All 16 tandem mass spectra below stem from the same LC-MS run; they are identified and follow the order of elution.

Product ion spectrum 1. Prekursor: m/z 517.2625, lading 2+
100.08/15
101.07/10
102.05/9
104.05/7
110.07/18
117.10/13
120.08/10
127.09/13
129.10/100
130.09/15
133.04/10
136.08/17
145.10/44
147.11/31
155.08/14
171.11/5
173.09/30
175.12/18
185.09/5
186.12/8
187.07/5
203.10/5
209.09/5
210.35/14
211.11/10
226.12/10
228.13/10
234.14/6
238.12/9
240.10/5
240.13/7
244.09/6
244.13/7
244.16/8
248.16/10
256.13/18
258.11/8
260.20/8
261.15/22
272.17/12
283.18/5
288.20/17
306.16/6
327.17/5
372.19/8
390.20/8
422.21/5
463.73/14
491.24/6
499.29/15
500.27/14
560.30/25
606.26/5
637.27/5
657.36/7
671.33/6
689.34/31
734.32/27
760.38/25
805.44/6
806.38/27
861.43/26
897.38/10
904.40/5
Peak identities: 101.07 imm(Q) | 129.10 y1-H2O | 130.09 y1-NH3 | 147.11 y1 | 211.11 b2-NH3 | 228.13 b2 | 248.16 y2 | 491.24 y4 | 606.26 y5 | 671.33 b6 | 806.38 y7
Leading candidate: VQSLDQDTK
Chance of being right: 90%
Elemental formula: C42H72N12O18
Precursor mass error: +1.6 ppm
Precursor neutral mass: 1032.510 Da
Stretches of unproven order: V1-Q2, S3-L4
Apparently also in the isolation window: ATTAEGLENK/2 at m/z 517.26, with 173.09 b2 | 261.15 y2 | 390.20 y3 | 560.30 y5 | 689.34 y6 | 760.38 y7 | 861.43 y8

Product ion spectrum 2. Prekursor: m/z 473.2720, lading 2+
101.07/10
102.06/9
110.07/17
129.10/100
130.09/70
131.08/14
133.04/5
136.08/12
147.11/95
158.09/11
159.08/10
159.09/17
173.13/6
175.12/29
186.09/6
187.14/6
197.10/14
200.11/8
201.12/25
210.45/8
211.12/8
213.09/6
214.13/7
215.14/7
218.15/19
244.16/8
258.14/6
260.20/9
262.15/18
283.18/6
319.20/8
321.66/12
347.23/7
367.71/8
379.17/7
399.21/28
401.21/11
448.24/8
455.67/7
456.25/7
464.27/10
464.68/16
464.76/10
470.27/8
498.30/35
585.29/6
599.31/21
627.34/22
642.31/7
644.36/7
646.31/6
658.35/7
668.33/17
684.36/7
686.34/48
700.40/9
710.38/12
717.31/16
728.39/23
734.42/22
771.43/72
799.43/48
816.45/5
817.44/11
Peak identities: 102.06 imm(E) | 129.10 y1-H2O | 130.09 y1-NH3 | 147.11 y1 | 201.12 y2-NH3 | 218.15 y2 | 319.20 y3 | 448.24 y4 | 464.27 parent-H2O(2+) | 464.76 parent-NH3(2+) | 498.30 b4 | 627.34 b5 | 700.40 a6 | 710.38 b6-H2O | 728.39 b6 | 771.43 a7 | 799.43 b7
Leading candidate: RLLDETAK
Chance of being right: 98%
Elemental formula: C40H72N12O14
Precursor mass error: +0.4 ppm
Precursor neutral mass: 944.529 Da
Stretches of unproven order: R1-D4

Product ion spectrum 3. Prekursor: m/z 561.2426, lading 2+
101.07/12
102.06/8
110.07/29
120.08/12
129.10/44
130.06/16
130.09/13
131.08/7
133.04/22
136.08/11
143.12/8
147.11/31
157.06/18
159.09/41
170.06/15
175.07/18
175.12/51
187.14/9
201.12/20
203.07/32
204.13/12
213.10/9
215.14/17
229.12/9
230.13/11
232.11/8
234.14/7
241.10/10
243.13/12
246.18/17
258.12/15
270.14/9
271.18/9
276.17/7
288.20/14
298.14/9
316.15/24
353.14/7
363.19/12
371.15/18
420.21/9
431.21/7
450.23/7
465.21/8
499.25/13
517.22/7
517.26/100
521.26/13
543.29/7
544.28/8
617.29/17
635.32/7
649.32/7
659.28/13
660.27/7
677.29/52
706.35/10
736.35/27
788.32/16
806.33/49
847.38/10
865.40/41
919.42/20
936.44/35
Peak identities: 102.06 imm(E) | 129.10 y1-H2O | 130.09 y1-NH3 | 133.04 imm(C(cam)) | 147.11 y1 | 175.07 a2 | 203.07 b2 | 298.14 b3-H2O | 316.15 b3 | 363.19 y3 | 371.15 int(PGTD) | 420.21 y4 | 499.25 y5-H2O | 517.26 y5 | 659.28 y6-H2O | 660.27 y6-NH3 | 677.29 y6 | 788.32 y7-H2O | 806.33 y7 | 919.42 y8
Leading candidate: SDIEC[Carbamidomethyl]PGTDK
Chance of being right: 99%
Elemental formula: C44H72N12O20S
Precursor mass error: -0.0 ppm
Precursor neutral mass: 1120.471 Da
Stretches of unproven order: S1-D2, T8-D9

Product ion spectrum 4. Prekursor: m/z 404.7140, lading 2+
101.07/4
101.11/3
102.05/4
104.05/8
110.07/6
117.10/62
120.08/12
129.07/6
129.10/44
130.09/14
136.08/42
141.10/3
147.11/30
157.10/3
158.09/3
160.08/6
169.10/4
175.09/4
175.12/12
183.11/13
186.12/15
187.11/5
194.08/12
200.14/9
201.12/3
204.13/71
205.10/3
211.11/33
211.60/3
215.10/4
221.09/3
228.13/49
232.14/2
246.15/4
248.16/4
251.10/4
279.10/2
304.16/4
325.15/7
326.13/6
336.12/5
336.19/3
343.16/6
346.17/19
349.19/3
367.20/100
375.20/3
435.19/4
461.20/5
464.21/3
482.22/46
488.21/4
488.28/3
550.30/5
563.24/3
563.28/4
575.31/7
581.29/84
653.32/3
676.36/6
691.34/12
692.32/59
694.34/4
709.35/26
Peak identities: 101.07 imm(Q) | 101.11 imm(K) | 129.10 y1-H2O | 130.09 y1-NH3 | 136.08 imm(Y) | 147.11 y1 | 186.12 y2-H2O | 187.11 y2-NH3 | 200.14 a2 | 204.13 y2 | 211.11 b2-NH3 | 215.10 int(VD) | 221.09 int(YG) | 228.13 b2 | 251.10 int(DY-CO) | 279.10 int(DY) | 336.12 int(DYG) | 343.16 int(QVD) | 346.17 y6-H2O(2+) | 349.19 y3-H2O | 367.20 y3 | 435.19 int(VDYG) | 464.21 y4-H2O | 482.22 y4 | 563.28 y5-H2O | 581.29 y5 | 691.34 y6-H2O | 692.32 y6-NH3 | 709.35 y6
Leading candidate: VQVDYGK
Chance of being right: 99%
Elemental formula: C36H57N9O12
Precursor mass error: +1.0 ppm
Precursor neutral mass: 807.413 Da
Stretches of unproven order: none

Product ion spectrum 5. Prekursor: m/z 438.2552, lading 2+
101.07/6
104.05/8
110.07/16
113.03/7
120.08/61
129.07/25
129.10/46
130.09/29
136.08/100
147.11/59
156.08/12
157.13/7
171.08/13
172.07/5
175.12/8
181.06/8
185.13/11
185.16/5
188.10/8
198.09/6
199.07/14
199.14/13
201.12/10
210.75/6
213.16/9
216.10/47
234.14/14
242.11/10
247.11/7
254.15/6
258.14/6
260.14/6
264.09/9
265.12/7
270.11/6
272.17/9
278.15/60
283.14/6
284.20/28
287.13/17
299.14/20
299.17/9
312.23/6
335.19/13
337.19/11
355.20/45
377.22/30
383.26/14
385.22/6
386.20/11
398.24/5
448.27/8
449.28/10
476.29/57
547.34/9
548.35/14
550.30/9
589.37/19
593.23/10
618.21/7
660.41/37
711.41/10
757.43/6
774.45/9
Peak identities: 104.05 imm(M) | 129.10 y1-H2O | 130.09 y1-NH3 | 147.11 y1 | 188.10 a2 | 198.09 b2-H2O | 199.07 b2-NH3 | 216.10 b2 | 260.14 y2-H2O | 270.11 b3-NH3 | 278.15 y2 | 284.20 int(AIV) | 287.13 b3 | 299.17 int(NAI) | 312.23 int(IVV) | 377.22 y3 | 383.26 int(AIVV) | 398.24 int(NAIV) | 476.29 y4 | 589.37 y5 | 660.41 y6 | 757.43 y7-NH3 | 774.45 y7
Leading candidate: TNAIVVMK
Chance of being right: 99%
Elemental formula: C38H70N10O11S
Precursor mass error: +1.4 ppm
Precursor neutral mass: 874.496 Da
Stretches of unproven order: none

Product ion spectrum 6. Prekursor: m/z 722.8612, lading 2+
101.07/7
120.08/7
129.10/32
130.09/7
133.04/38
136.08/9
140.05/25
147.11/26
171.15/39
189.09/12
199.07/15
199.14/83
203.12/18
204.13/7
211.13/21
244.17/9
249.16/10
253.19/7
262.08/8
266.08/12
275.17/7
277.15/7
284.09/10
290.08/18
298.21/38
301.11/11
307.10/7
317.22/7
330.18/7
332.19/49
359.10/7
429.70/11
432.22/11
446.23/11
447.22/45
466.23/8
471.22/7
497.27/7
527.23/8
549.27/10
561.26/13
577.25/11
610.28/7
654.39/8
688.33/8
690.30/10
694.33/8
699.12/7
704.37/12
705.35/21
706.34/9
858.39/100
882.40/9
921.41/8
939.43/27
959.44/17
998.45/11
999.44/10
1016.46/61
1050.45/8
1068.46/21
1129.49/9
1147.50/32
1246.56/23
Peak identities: 129.10 y1-H2O | 130.09 y1-NH3 | 147.11 y1 | 171.15 a2 | 199.14 b2 | 204.13 y2 | 298.21 b3 | 301.11 int(EGN) | 330.18 int(VVM) | 429.70 y9(2+) | 432.22 y5 | 471.22 y10-H2O(2+) | 561.26 y6 | 690.30 y7 | 858.39 y9 | 959.44 y10 | 998.45 y11-H2O | 999.44 y11-NH3 | 1016.46 y11 | 1129.49 y12-H2O | 1147.50 y12 | 1246.56 y13
Leading candidate: VVVMGTPAEEGNGGK
Chance of being right: 99%
Elemental formula: C60H101N17O22S
Precursor mass error: +3.5 ppm
Precursor neutral mass: 1443.708 Da
Stretches of unproven order: P7-A8, G11-G13

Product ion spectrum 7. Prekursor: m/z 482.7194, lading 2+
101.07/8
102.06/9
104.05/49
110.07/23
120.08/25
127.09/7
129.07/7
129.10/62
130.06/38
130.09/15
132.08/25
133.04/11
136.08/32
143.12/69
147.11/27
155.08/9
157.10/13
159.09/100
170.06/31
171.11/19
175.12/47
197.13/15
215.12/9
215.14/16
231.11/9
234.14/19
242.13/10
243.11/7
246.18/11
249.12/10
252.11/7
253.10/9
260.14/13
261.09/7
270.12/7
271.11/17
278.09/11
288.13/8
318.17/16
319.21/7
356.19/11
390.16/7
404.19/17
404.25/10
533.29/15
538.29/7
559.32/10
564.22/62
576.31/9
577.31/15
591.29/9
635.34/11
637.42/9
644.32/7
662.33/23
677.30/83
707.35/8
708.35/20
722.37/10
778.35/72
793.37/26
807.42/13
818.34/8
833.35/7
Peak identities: 133.04 imm(C(cam)) | 159.09 imm(W) | 175.12 y1 | 260.14 a2 | 270.12 b2-H2O | 288.13 b2 | 404.19 y3 | 564.22 y4 | 677.30 y5 | 778.35 y6
Leading candidate: WTLC[Carbamidomethyl]NDR
Chance of being right: 99%
Elemental formula: C40H61N13O13S
Precursor mass error: +1.0 ppm
Precursor neutral mass: 963.424 Da
Stretches of unproven order: N5-D6

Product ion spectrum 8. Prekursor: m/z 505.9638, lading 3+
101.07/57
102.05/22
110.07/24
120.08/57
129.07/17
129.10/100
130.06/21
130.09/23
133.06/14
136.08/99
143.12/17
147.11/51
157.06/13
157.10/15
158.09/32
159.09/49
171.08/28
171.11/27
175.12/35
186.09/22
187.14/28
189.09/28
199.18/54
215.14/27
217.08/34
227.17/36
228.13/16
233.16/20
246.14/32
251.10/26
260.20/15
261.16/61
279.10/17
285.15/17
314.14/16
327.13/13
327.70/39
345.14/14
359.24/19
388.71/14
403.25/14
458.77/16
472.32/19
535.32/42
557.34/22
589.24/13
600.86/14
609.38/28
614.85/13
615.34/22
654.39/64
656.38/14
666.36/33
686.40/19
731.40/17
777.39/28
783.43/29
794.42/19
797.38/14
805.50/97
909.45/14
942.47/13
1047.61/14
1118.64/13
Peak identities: 101.07 imm(Q) | 110.07 imm(H) | 143.12 a2 | 158.09 y1-NH3 | 171.11 b2 | 175.12 y1 | 285.15 int(GVQ) | 314.14 int(QAN) | 359.24 y3 | 403.25 y7(2+) | 458.77 y8-NH3(2+) | 472.32 y4 | 609.38 y5 | 614.85 b12(2+) | 615.34 y11-NH3(2+) | 805.50 y7 | 1047.61 y9 | 1118.64 y10
Leading candidate: IGVQANQPVHIALR
Chance of being right: 99%
Elemental formula: C67H114N22O18
Precursor mass error: +0.9 ppm
Precursor neutral mass: 1514.870 Da
Stretches of unproven order: I1-G2, V3-Q4, N6-Q7, P8-V9

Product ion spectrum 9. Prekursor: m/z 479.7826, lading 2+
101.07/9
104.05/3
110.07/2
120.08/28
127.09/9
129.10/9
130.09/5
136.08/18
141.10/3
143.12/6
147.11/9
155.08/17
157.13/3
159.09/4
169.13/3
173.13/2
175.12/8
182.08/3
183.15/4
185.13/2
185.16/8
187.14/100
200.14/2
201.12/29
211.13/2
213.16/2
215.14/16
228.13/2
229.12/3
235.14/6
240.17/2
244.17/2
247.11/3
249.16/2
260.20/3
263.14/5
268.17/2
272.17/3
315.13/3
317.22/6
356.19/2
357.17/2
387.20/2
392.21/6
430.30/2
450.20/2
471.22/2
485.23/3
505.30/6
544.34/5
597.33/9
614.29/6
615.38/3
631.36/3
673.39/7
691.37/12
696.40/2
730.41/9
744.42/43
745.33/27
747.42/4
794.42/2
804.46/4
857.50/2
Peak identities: 129.10 y1-H2O | 130.09 y1-NH3 | 147.11 y1 | 187.14 a2 | 215.14 b2 | 260.20 y2 | 268.17 b3-H2O | 315.13 int(AEN) | 317.22 y3 | 357.17 int(ENL) | 430.30 y4 | 544.34 y5 | 673.39 y6 | 744.42 y7 | 857.50 y8
Leading candidate: TLAENLGLK
Chance of being right: 99%
Elemental formula: C42H75N11O14
Precursor mass error: +1.2 ppm
Precursor neutral mass: 957.551 Da
Stretches of unproven order: none
Apparently also in the isolation window: GPIWLSSAK/2 at m/z 479.77, with 155.08 b2 | 392.21 y4 | 505.30 y5 | 691.37 y6 | 804.46 y7

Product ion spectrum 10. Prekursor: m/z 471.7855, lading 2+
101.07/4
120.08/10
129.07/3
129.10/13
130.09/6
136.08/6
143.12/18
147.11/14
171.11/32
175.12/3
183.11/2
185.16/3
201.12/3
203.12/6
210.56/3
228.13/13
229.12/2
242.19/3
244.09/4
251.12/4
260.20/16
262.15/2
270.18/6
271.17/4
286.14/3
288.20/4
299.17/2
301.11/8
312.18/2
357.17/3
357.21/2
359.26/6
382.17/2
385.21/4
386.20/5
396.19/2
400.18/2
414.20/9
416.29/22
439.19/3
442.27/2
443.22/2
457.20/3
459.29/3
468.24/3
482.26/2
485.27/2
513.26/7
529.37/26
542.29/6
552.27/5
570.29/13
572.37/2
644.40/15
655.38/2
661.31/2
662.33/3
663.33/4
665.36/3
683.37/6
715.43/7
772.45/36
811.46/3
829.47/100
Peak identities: 101.07 int(GA-CO) | 129.07 int(GA) | 129.10 y1-H2O | 130.09 y1-NH3 | 143.12 a2 | 147.11 y1 | 171.11 b2 | 201.12 int(DI-CO) | 228.13 b3 | 229.12 int(DI) | 242.19 y2-H2O | 244.09 int(GAD) | 260.20 y2 | 270.18 int(IGV) | 271.17 a4 | 286.14 int(DIG) | 299.17 b4 | 301.11 int(GGAD) | 357.17 int(GADI) | 359.26 y3 | 385.21 int(DIGV) | 386.20 a5 | 396.19 b5-H2O | 414.20 b5 | 416.29 y4 | 529.37 y5 | 644.40 y6 | 655.38 a8 | 665.36 b8-H2O | 683.37 b8 | 715.43 y7 | 772.45 y8 | 811.46 y9-H2O | 829.47 y9
Leading candidate: LGGADIGVLK
Chance of being right: 99%
Elemental formula: C42H75N11O13
Precursor mass error: +2.0 ppm
Precursor neutral mass: 941.556 Da
Stretches of unproven order: none

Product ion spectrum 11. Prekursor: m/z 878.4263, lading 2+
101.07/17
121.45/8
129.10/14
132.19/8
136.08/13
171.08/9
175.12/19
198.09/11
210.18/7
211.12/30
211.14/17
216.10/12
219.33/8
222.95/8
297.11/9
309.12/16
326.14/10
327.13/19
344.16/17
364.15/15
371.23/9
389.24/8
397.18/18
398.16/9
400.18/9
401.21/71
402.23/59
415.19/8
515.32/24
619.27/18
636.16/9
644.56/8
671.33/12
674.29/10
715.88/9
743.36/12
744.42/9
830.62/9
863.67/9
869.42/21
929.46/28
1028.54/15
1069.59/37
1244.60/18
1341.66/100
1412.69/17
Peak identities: 101.07 a1 | 175.12 y1 | 198.09 b2-H2O | 216.10 b2 | 326.14 b3-H2O | 327.13 b3-NH3 | 344.16 b3 | 397.18 b4-H2O | 398.16 b4-NH3 | 401.21 y3 | 415.19 b4 | 671.33 y12(2+) | 743.36 y6 | 869.42 parent-H2O(2+) | 929.46 y8 | 1028.54 y9 | 1244.60 y11 | 1341.66 y12 | 1412.69 y13
Leading candidate: QSQAPSEVSVNLDPER
Chance of being right: 99%
Elemental formula: C72H118N22O29
Precursor mass error: -3.1 ppm
Precursor neutral mass: 1754.838 Da
Stretches of unproven order: Q1-S2, S6-E7, S9-V10, N11-D13, P14-E15

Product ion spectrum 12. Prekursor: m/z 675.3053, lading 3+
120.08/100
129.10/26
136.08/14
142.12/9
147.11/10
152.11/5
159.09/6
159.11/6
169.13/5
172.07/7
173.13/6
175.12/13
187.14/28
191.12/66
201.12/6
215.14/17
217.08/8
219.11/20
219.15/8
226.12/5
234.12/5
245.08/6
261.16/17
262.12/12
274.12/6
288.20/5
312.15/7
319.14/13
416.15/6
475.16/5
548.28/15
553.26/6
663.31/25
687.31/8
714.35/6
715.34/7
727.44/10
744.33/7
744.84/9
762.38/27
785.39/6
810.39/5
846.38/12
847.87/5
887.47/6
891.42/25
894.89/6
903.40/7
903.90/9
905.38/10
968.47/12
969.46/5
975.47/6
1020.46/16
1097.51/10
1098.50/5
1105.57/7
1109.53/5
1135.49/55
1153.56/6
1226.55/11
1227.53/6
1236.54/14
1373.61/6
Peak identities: 120.08 imm(F) | 129.10 y1-H2O | 136.08 imm(Y) | 147.11 y1 | 191.12 a2 | 219.11 b2 | 261.16 y2 | 319.14 int(FNG) | 553.26 y4 | 687.31 y11(2+) | 744.33 y12(2+) | 744.84 y12(2+) iso1 | 810.39 y6 | 846.38 y14(2+) | 894.89 y15-NH3(2+) | 903.40 y15(2+) | 903.90 y15(2+) iso1 | 968.47 y8 | 1097.51 y9 | 1226.55 y10 | 1373.61 y11
Leading candidate: AFNGFNFEEGTKEYENK
Chance of being right: 99%
Elemental formula: C91H126N22O31
Precursor mass error: -0.9 ppm
Precursor neutral mass: 2022.894 Da
Stretches of unproven order: A1-F2, G4-F5, G10-T11, K12-E13, Y14-E15

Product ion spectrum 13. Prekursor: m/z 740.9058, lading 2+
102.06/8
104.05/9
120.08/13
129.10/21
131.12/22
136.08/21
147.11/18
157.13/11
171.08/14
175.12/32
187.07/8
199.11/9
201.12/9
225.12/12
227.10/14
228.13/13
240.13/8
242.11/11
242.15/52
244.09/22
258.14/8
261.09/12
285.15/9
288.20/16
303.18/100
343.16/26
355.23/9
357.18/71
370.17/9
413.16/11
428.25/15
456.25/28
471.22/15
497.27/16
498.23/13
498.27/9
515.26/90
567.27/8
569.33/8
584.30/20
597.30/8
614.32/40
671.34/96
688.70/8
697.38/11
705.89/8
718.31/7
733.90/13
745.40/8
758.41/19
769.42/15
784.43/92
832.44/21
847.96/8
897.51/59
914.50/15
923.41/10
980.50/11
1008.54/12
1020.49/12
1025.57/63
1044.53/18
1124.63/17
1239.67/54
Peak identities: 175.12 y1 | 225.12 b2-NH3 | 228.13 int(VQ) | 242.15 b2 | 244.09 int(QD) | 303.18 y2 | 343.16 int(QDV) | 355.23 int(QII) | 357.18 b3 | 428.25 a4 | 456.25 b4 | 471.22 int(QDVQ) | 498.23 y4-NH3 | 515.26 y4 | 567.27 b5-NH3 | 584.30 b5 | 597.30 y5-NH3 | 614.32 y5 | 671.34 y6 | 697.38 b6 | 784.43 y7 | 897.51 y8 | 1008.54 y9-NH3 | 1025.57 y9 | 1124.63 y10 | 1239.67 y11
Leading candidate: IQDVQIIGVPDQR
Chance of being right: 90%
Elemental formula: C64H109N19O21
Precursor mass error: -5.1 ppm
Precursor neutral mass: 1479.797 Da
Stretches of unproven order: I1-Q2, P10-D11

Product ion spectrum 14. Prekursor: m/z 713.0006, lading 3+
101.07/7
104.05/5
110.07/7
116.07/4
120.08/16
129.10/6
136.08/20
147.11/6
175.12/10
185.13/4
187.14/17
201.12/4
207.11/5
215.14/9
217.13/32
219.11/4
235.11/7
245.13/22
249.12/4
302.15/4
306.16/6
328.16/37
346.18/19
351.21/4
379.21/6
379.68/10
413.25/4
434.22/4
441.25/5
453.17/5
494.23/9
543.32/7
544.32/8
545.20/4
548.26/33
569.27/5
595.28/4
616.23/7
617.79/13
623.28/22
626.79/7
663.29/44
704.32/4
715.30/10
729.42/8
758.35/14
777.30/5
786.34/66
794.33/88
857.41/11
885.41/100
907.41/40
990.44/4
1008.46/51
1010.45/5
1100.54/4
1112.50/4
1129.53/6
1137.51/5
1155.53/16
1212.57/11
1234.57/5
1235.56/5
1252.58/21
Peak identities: 101.07 imm(Q) | 104.05 imm(M) | 110.07 imm(H) | 120.08 imm(F) | 136.08 imm(Y) | 175.12 y1 | 187.14 int(TI-CO) | 215.14 int(TI) | 217.13 int(PF-CO) | 245.13 int(PF) | 249.12 int(FT) | 306.16 y2 | 328.16 int(PFT-H2O) | 346.18 int(PFT) | 351.21 a4 | 379.21 b4 | 434.22 y3 | 453.17 int(AHDE) | 494.23 b5 | 545.20 int(HDEY) | 548.26 y4 | 595.28 a6 | 617.79 y10-H2O(2+) | 623.28 b6 | 626.79 y10(2+) | 663.29 y5 | 758.35 a7 | 777.30 y6-NH3 | 786.34 b7 | 794.33 y6 | 857.41 a8 | 885.41 b8 | 907.41 y7 | 990.44 y8-H2O | 1008.46 y8 | 1129.53 b10 | 1137.51 y9-H2O | 1155.53 y9 | 1212.57 b11-H2O | 1234.57 y10-H2O | 1235.56 y10-NH3 | 1252.58 y10
Leading candidate: AVAHDEYVPFTIMDNQMR
Chance of being right: 99%
Elemental formula: C93H141N25O29S2
Precursor mass error: +1.5 ppm
Precursor neutral mass: 2135.980 Da
Stretches of unproven order: A1-H4

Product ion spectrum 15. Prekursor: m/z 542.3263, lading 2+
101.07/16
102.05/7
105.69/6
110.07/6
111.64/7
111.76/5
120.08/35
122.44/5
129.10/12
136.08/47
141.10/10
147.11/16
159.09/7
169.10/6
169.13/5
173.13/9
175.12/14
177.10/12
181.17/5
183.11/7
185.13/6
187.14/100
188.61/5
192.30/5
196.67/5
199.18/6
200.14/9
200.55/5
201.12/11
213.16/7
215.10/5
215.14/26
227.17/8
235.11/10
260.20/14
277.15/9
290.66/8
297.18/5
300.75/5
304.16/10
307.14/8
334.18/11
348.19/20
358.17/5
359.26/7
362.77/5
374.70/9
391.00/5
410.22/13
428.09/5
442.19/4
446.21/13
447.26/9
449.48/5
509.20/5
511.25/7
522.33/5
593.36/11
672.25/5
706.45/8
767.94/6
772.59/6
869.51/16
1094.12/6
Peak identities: 129.10 y1-H2O | 136.08 imm(Y) | 147.11 y1 | 187.14 a2 | 215.14 b2 | 260.20 y2 | 297.18 y5(2+) | 334.18 int(AYV) | 348.19 int(YLA) | 359.26 y3 | 447.26 int(LAYV) | 511.25 int(YLAY) | 522.33 y4 | 593.36 y5 | 706.45 y6 | 869.51 y7
Leading candidate: TLYLAYVLK
Chance of being right: 99%
Elemental formula: C54H86N10O13
Precursor mass error: +0.4 ppm
Precursor neutral mass: 1082.638 Da
Stretches of unproven order: T1-L2

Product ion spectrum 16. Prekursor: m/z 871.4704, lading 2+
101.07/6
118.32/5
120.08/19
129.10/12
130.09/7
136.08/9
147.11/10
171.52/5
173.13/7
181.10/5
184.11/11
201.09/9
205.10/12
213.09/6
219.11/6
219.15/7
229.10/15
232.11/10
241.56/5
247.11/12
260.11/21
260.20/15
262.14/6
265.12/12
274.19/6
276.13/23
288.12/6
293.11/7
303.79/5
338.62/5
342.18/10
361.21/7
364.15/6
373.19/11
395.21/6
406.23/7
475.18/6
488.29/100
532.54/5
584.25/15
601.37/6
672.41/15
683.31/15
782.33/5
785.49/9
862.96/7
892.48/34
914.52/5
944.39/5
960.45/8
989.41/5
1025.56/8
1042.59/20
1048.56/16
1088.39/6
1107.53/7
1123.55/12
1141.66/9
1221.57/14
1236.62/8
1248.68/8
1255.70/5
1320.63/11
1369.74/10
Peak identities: 101.07 a1 | 129.10 y1-H2O | 130.09 y1-NH3 | 147.11 y1 | 229.10 int(PM) | 232.11 a2 | 260.11 b2 | 260.20 y2 | 342.18 int(IPM) | 373.19 b3 | 488.29 y4 | 584.25 b5-NH3 | 601.37 y5 | 672.41 y6 | 683.31 b6-NH3 | 785.49 y7 | 862.96 parent-NH3(2+) | 1025.56 y9-NH3 | 1042.59 y9 | 1123.55 b10-H2O | 1141.66 y10 | 1236.62 b11-H2O | 1255.70 y11 | 1369.74 y12
Leading candidate: QMINNVQEIAIPMIK
Chance of being right: 99%
Elemental formula: C76H132N20O22S2
Precursor mass error: -0.2 ppm
Precursor neutral mass: 1740.926 Da
Stretches of unproven order: Q1-M2, Q7-E8, P12-M13
Apparently also in the isolation window: GFAFVNFENENIVDK/2 at m/z 871.92, with 205.10 b2 | 262.14 y2 | 276.13 b3 | 361.21 y3 | 960.45 y8 | 1107.53 y9 | 1221.57 y10 | 1320.63 y11

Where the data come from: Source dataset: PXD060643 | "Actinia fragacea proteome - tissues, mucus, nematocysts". The material is from Actinia fragacea. Recorded for this sample: material: nematocysts; extract: SDT buffer protein extract, trypsin digest. Proteins were subjected to digestion with trypsin. Instrument = Q Exactive HF.